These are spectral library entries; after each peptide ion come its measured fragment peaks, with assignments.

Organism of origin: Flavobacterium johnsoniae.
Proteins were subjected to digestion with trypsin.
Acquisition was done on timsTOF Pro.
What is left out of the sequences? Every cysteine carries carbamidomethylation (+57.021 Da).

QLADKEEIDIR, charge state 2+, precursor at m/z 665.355
214.139: 1,
226.141: 2,
271.195: 1,
288.203: 22 y2,
296.161: 1 b3-NH3,
403.237: 4 y3,
410.200: 2 b4-H2O,
411.181: 1 b4-NH3,
443.740: 2,
451.752: 2 y7 2+,
456.739: 2,
485.290: 1,
516.313: 2 y4,
592.822: 1 y10-NH3 2+,
602.327: 4,
615.303: 2,
636.319: 2,
645.358: 6 y5,
646.349: 2,
656.349: 25 p-H2O 2+,
668.328: 6 b6-NH3,
774.397: 14 y6,
780.350: 1,
798.377: 3,
814.393: 1 b7,
902.481: 5 y7,
910.488: 1,
928.470: 1,
1017.506: 4 y8,
1024.491: 3 b9-H2O,
1025.495: 9 b9-NH3,
1042.510: 4 b9,
1045.525: 1,
1077.554: 1,
1088.549: 13 y9,
1089.575: 6,
1090.565: 2,
1201.644: 4 y10,
1294.660: 5,
1312.680: 100,
1329.704: 75 p
Posterior probability: 0.99